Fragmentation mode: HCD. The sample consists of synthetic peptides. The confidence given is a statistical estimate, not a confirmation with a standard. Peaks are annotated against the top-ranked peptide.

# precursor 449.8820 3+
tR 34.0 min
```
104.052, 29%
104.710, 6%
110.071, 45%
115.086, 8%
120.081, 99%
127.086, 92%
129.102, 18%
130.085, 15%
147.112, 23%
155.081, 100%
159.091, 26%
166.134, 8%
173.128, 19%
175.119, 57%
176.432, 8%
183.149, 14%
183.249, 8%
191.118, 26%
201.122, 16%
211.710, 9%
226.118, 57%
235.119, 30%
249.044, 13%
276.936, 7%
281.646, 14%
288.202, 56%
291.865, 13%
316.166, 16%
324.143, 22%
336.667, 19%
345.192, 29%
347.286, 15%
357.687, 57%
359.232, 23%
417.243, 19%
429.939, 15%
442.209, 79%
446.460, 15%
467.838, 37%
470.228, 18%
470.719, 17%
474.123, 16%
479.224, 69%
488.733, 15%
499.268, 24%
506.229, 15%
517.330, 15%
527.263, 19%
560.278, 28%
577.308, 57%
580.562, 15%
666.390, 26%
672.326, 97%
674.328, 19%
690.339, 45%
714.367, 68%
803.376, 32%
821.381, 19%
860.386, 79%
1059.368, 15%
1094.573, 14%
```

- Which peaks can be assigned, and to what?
  175.119 is y1 | 288.202 is y2 | 417.243 is y3 | 690.339 is y6 | 821.381 is y7 | 155.081 is b2 | 226.118 is b3 | 527.263 is b6 | 672.326 is y6-H2O | 336.667 is y6-H2O++ | 803.376 is y7-H2O | 860.386 is y8-H2O | 479.224 is y9-H2O++ | 127.086 is a2 | 499.268 is a6 | 316.166 is internal PAF | 104.052 is immonium M | 120.081 is immonium F

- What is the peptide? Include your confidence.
  GPAFPGMGSEELR [very high]

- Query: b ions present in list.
  b2, b3 and b6.